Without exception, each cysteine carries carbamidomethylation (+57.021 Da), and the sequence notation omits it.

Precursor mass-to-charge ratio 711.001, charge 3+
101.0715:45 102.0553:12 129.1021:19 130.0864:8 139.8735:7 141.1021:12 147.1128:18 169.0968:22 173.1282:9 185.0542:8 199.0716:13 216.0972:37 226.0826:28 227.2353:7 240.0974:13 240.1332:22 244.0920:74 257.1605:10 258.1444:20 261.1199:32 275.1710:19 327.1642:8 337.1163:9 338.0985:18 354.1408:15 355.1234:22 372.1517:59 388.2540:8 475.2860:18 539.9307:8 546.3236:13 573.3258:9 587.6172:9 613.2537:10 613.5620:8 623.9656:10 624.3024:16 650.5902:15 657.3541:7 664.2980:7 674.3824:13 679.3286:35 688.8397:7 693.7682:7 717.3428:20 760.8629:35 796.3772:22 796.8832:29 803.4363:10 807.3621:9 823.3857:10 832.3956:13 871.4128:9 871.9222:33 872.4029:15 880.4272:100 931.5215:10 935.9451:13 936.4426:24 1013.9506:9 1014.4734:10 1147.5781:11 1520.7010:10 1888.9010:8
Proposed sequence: NEQPAASGNDSEKEQASLQK
P(correct): 0.99
Mods: none
Theoretical neutral mass: 2129.9825 Da
Explained intensity: 73%
Backbone bonds with an ion: 15 of 19
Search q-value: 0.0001
Taxon: Mus musculus
Precursor neutral mass: 2129.981 Da
Peaks accounted for: 101.0715 [immonium Q]; 102.0553 [immonium E]; 129.1021 [y1-H2O+]; 130.0864 [y1-NH3+]; 141.1021 [int. PA-CO]; 147.1128 [y1+]; 169.0968 [int. PA]; 216.0972 [a2+]; 226.0826 [b2-H2O+]; 240.1332 [int. PAA]; 244.0920 [b2+]; 257.1605 [y2-H2O+]; 258.1444 [y2-NH3+]; 275.1710 [y2+]; 327.1642 [int. PAAS]; 354.1408 [b3-H2O+]; 355.1234 [b3-NH3+]; 372.1517 [b3+]; 388.2540 [y3+]; 475.2860 [y4+]; 546.3236 [y5+]; 657.3541 [y6-NH3+]; 674.3824 [y6+]; 688.8397 [y12++]; 717.3428 [y13++]; 760.8629 [y14++]; 796.3772 [y15++]; 796.8832 [y15++ isotope]; 803.4363 [y7+]; 823.3857 [y16-NH3++]; 871.4128 [y17-H2O++]; 871.9222 [y17-NH3++]; 880.4272 [y17++]; 931.5215 [y8+]; 935.9451 [y18-NH3++]; 936.4426 [y18-NH3++ isotope]; 1147.5781 [y10+]; 1520.7010 [y14+]

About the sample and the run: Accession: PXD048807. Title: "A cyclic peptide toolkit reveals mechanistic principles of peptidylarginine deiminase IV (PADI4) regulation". The sample was taken from Mus musculus. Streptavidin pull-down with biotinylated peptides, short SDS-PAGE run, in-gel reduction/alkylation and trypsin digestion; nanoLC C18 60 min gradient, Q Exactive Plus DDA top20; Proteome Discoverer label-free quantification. Recorded for this sample: strain: E14 mouse embryonic stem cells; material: cell lysate; genotype: stable expression of human PADI4; extract: cyclic peptide pull-down. Enzyme used for proteolysis: trypsin. Precursor fragmentation: HCD.